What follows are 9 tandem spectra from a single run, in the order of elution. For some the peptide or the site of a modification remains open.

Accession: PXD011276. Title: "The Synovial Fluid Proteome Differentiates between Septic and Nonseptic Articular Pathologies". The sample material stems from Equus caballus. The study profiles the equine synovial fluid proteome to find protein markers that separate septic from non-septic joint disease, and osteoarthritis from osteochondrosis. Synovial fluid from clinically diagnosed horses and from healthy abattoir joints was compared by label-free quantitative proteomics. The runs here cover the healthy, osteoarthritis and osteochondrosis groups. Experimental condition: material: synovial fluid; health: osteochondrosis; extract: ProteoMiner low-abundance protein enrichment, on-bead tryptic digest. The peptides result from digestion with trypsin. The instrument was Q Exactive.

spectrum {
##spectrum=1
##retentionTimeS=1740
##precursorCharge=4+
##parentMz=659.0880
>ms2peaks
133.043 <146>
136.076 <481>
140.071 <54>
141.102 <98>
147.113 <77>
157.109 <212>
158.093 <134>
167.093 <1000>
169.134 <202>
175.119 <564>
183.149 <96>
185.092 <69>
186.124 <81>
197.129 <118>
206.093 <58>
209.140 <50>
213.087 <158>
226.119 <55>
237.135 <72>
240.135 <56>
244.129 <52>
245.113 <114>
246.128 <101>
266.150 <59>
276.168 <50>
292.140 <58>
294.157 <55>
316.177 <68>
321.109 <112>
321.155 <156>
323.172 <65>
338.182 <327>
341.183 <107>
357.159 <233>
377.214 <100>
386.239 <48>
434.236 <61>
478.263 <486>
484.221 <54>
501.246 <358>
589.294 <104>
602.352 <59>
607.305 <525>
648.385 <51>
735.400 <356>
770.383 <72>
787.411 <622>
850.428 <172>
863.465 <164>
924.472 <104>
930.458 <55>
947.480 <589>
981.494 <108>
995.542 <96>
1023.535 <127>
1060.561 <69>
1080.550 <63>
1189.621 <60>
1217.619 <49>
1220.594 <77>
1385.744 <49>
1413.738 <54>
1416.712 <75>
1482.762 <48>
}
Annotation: 175.119 y1, 276.168 y2, 377.214 y3, 478.263 y4, 607.305 y5, 735.400 y6, 850.428 y7, 947.480 y8, 1060.561 y9, 1220.594 y10, 1416.712 y12, 787.411 b7, 924.472 b8, 1023.535 b9, 1217.619 b10, 1413.738 b12, 157.109 y1-18, 158.093 y1-17, 589.294 y5-18, 930.458 y8-17, 237.135 b2-17, 770.383 b7-17, 995.542 a9, 1189.621 a10, 1385.744 a12, 169.134 PV-28 internal, 185.092 PD-28 internal, 197.129 PV internal, 213.087 PD internal, 244.129 DK internal, 292.140 H[+57.0215]P internal, 294.157 VH[+57.0215] internal, 341.183 PDK internal, 357.159 PVC[+57.0215] internal, 133.043 C(cam) immonium
Proposed peptide: RPIAFSDHVH[+57.0215]PVC[+57.0215]LPDKETTTR
Confidence: moderate
Not ruled out: RPIAFSDH[+57.0215]VHPVC[+57.0215]LPDKETTTR (very low)

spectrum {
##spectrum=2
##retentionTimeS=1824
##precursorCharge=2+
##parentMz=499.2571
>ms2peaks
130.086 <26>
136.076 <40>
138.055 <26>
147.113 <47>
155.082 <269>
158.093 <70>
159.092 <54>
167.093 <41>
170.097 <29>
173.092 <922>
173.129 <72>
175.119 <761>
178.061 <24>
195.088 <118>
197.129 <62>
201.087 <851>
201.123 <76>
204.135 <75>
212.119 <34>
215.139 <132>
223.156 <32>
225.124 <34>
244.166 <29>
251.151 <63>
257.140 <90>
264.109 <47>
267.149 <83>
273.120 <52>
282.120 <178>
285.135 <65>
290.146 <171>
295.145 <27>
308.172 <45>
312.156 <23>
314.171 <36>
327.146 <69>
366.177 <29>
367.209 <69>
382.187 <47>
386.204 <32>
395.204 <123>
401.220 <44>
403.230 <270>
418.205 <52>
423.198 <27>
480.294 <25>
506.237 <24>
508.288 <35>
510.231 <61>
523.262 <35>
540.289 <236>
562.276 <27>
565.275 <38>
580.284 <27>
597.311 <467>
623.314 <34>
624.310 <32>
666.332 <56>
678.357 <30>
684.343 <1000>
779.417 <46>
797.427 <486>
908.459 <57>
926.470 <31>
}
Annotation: 175.119 y1, 290.146 y2, 403.230 y3, 540.289 y4, 597.311 y5, 684.343 y6, 797.427 y7, 926.470 y8, 201.087 b2, 314.171 b3, 158.093 y1-17, 273.120 y2-17, 386.204 y3-17, 523.262 y4-17, 580.284 y5-17, 666.332 y6-18, 779.417 y7-18, 908.459 y8-18, 173.092 a2, 167.093 GH-28 internal, 173.129 LS-28 internal, 195.088 GH internal, 201.123 LS internal, 223.156 HL-28 internal, 251.151 HL internal, 264.109 SGH-18 internal, 282.120 SGH internal, 308.172 GHL internal, 366.177 HLD internal, 395.204 LSGH internal, 423.198 GHLD internal
Proposed peptide: AELSGHLDR
Confidence: very high
Error: +0.8 ppm
Backbone bonds with an ion: 8 of 8
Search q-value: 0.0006
Protein: Apolipoprotein A-IV (APOA4, F6RZ27)
Specificity: one end was not made by the enzyme

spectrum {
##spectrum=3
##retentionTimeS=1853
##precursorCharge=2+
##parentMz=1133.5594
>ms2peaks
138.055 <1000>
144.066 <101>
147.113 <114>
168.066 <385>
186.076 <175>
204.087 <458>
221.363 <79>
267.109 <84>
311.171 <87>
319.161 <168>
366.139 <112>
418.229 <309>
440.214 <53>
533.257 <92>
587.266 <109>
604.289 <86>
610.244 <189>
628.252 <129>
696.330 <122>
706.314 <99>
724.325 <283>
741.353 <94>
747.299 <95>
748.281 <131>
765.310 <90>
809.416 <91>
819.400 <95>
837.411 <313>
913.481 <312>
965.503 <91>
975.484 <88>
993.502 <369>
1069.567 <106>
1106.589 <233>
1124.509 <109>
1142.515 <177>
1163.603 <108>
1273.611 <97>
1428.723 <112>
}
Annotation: 147.113 y1, 319.161 y3, 418.229 y4, 628.252 y6, 765.310 y7, 1273.611 y12, 587.266 b5, 724.325 b6, 837.411 b7, 993.502 b9, 1106.589 b10, 1163.603 b11, 610.244 y6-18, 747.299 y7-18, 748.281 y7-17, 1142.515 y11-18, 311.171 b3-18, 440.214 b4-18, 706.314 b6-18, 819.400 b7-18, 975.484 b9-18, 696.330 a6, 809.416 a7, 965.503 a9, 267.109 EH internal
Proposed peptide: KAEEEHLGVLGPQLHADVGDK plus an aluminium ion in place of three protons (+23.958 Da), site not determined
Confidence: high
Protein: Ceruloplasmin (CP, F6PQ46)

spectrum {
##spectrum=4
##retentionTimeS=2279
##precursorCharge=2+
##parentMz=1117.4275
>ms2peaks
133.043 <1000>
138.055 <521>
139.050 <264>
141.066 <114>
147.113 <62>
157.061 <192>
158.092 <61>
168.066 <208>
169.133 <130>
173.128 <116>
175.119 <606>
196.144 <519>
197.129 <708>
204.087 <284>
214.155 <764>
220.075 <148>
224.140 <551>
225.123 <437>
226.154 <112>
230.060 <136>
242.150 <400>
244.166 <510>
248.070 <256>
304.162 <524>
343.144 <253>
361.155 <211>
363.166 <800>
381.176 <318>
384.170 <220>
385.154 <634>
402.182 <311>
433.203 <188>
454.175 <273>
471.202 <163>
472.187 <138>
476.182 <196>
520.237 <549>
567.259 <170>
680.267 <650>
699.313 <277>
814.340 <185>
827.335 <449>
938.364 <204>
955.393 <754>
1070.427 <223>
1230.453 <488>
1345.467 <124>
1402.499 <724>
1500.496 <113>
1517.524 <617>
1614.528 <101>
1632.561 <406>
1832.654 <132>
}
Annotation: 175.119 y1, 304.162 y2, 433.203 y3, 520.237 y4, 680.267 y5, 827.335 y6, 955.393 y7, 1070.427 y8, 1230.453 y9, 1345.467 y10, 1402.499 y11, 1517.524 y12, 1632.561 y13, 242.150 b2, 402.182 b3, 158.092 y1-17, 938.364 y7-17, 1500.496 y12-17, 224.140 b2-18, 225.123 b2-17, 384.170 b3-18, 385.154 b3-17, 471.202 b4-18, 472.187 b4-17, 699.313 b6-18, 814.340 b7-18, 214.155 a2, 220.075 C[+57.0215]S-28 internal, 230.060 C[+57.0215]S-18 internal, 248.070 C[+57.0215]S internal, 343.144 LC[+57.0215]S-18 internal, 361.155 LC[+57.0215]S internal, 476.182 C[+57.0215]SLD internal, 133.043 C(cam) immonium
Proposed peptide: QLC[+57.0215]SLDN[+0.9840]GDC[+57.0215]DQFC[+57.0215]SEER
Confidence: very high
Error: +2.1 ppm
Backbone bonds with an ion: 15 of 17
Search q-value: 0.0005
Protein: Coagulation factor X (F10, F6TDH5)

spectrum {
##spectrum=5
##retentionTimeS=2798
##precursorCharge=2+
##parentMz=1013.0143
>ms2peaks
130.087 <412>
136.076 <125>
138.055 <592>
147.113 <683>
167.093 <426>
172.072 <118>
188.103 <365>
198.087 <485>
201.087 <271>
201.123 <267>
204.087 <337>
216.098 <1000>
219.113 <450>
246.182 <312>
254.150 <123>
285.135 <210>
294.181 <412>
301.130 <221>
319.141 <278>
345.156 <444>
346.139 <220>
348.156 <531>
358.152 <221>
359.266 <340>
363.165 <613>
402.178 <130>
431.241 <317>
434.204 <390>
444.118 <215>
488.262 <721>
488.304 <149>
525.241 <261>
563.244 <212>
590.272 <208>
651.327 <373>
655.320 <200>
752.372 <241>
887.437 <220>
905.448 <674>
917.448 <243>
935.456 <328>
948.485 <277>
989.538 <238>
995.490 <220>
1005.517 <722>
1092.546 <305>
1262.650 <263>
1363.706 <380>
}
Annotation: 147.113 y1, 294.181 y2, 488.262 y3, 651.327 y4, 752.372 y5, 1005.517 y8, 1092.546 y9, 1262.650 y11, 1363.706 y12, 216.098 b2, 363.165 b3, 434.204 b4, 563.244 b5, 130.087 y1-17, 198.087 b2-18, 345.156 b3-18, 346.139 b3-17, 188.103 a2, 201.087 AE internal, 201.123 VT internal, 219.113 FA internal, 254.150 PGV internal, 348.156 FAE internal, 358.152 YH[+57.0215] internal, 136.076 Y immonium
Proposed peptide: NTFAEVTGLSPGVTYH[+57.0215]FK
Confidence: low

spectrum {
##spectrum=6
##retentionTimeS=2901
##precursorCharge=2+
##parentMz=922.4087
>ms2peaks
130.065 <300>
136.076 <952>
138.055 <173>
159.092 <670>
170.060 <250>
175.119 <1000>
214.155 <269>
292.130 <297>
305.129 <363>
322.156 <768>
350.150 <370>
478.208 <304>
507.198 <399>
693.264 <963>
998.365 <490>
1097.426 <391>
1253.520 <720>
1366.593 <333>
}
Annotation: 175.119 y1, 507.198 y4, 693.264 y6, 998.365 y8, 1097.426 y9, 1253.520 y11, 1366.593 y12, 350.150 b2, 478.208 b3, 322.156 a2, 292.130 YQ internal, 136.076 Y immonium, 159.092 W immonium
Proposed peptide: WYQIGVVSW[+31.9898]GEGC[+57.0215]DR
Confidence: high
Error: +1.8 ppm
Backbone bonds with an ion: 8 of 14
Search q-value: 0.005
Protein: Prothrombin (F2, F7BFJ1)

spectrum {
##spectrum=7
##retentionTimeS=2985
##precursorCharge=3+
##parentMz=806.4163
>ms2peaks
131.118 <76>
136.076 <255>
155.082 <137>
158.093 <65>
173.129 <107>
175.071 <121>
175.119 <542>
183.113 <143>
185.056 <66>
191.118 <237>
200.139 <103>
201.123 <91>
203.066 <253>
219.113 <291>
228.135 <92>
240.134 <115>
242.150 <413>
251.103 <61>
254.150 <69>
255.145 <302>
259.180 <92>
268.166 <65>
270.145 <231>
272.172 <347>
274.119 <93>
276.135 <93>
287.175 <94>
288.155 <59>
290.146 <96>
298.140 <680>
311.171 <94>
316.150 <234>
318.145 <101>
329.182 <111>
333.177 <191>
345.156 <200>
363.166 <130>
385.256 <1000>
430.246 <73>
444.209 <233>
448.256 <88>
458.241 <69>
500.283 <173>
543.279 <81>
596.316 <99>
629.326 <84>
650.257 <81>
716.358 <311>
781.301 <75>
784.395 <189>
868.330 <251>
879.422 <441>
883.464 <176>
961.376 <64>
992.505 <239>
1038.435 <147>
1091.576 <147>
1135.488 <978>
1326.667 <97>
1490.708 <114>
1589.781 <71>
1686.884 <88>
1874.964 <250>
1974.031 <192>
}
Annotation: 175.119 y1, 272.172 y2, 385.256 y3, 500.283 y4, 629.326 y5, 716.358 y6, 879.422 y7, 992.505 y8, 1091.576 y9, 1686.884 y14, 1874.964 y16, 1974.031 y17, 203.066 b2, 316.150 b3, 444.209 b4, 543.279 b5, 1326.667 b12, 158.093 y1-17, 255.145 y2-17, 185.056 b2-18, 298.140 b3-18, 175.071 a2, 288.155 a3, 173.129 SL-28 internal, 183.113 SL-18 internal, 200.139 QV-28 internal, 201.123 SL internal, 228.135 QV internal, 242.150 LQ internal, 251.103 YS internal, 311.171 SLQ-18 internal, 329.182 SLQ internal, 596.316 PLRNN[+0.9840] internal, 136.076 Y immonium
Proposed peptide: DSLQVSTPLRNN[+0.9840]VIYSEDLPR
Confidence: low
Not ruled out: DSLQVSTPLRN[+0.9840]NVIYSEDLPR (very low); DSLQVSTPLR[+0.9840]NNVIYSEDLPR (very low)
Protein: Vitamin K-dependent protein S (PROS1, A0A3Q2HAN3)

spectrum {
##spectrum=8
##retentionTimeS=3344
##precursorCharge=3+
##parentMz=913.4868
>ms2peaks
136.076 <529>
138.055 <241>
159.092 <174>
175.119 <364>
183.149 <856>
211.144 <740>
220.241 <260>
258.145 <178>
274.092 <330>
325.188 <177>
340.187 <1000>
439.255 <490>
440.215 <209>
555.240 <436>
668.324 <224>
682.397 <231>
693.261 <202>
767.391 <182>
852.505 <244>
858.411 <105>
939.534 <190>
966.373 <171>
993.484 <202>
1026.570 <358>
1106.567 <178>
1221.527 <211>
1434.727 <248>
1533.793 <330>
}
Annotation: 175.119 y1, 682.397 y6, 852.505 y8, 939.534 y9, 1026.570 y10, 1434.727 y14, 1533.793 y15, 767.391 y15(2+), 211.144 b2, 340.187 b3, 439.255 b4, 993.484 b9, 1106.567 b10, 183.149 a2, 258.145 SGL internal, 325.188 PLN internal, 440.215 PLND internal, 555.240 PLNDD internal, 668.324 PLNDDL internal, 136.076 Y immonium
Proposed peptide: PLEVPLNDDLVVSTGYSSGLATVHVR
Confidence: high
Error: +3.6 ppm
Backbone bonds with an ion: 12 of 25
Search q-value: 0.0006
Protein: Complement C5 (C5, A0A9L0RMF3)

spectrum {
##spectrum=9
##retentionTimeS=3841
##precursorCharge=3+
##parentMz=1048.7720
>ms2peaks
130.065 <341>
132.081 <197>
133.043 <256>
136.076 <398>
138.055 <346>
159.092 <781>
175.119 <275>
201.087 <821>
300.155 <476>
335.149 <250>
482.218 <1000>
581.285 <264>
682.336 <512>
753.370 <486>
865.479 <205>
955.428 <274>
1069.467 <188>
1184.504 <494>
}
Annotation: 175.119 y1, 335.149 y2, 482.218 y3, 581.285 y4, 682.336 y5, 753.370 y6, 955.428 y8, 1069.467 y9, 1184.504 y10, 201.087 b2, 300.155 b3, 133.043 C(cam) immonium, 136.076 Y immonium, 159.092 W immonium
Proposed peptide: AEVFYNGSWGTIC[+57.0215]DDGWDNSDATVFC[+57.0215]R picked at isotope +2
Confidence: moderate
Not ruled out: AEVFYN[+0.9840]GSWGTIC[+57.0215]DDGWDNSDATVFC[+57.0215]R picked at isotope +1 (very low)
Protein: Macrophage receptor with collagenous structure (MARCO, A0A3Q2I6Q7)